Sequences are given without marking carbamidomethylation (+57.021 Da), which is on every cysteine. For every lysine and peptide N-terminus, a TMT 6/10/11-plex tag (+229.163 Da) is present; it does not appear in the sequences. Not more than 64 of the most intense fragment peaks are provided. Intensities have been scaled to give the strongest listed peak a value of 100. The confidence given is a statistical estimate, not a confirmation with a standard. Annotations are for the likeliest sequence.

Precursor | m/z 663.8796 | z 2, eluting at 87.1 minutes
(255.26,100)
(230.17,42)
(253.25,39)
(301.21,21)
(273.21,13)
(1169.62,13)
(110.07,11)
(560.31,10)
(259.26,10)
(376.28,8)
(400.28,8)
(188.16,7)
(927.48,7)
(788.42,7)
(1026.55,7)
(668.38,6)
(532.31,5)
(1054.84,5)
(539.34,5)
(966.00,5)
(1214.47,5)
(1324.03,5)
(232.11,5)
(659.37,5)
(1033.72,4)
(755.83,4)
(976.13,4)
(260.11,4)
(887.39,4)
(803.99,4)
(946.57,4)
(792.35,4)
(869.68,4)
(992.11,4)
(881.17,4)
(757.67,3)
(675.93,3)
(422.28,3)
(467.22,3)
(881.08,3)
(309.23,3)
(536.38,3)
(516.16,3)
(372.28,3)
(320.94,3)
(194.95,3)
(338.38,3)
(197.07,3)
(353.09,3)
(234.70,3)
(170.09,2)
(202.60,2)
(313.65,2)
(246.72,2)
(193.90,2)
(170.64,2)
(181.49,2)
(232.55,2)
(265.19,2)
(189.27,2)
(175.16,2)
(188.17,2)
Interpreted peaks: 230.17 is cleaved tag, 301.21 is b1, 273.21 is a1, 560.31 is b3, 376.28 is y1, 400.28 is b2, 927.48 is y5, 788.42 is b5, 1026.55 is y6, 668.38 is y3, 532.31 is a3, 539.34 is y2, 659.37 is b4, 372.28 is a2
Best candidate: AVCVEYK
Confidence in the match: 0.98
Alternatives: none
Mods: only the fixed ones | Error: +2.1 ppm | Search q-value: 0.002 | Residues the ladder does not order: none

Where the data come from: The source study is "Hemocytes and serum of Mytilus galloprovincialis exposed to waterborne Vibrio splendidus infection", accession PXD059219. The specimen is from Mytilus galloprovincialis. Protein digestion was performed with trypsin. MS used: LTQ Orbitrap Elite.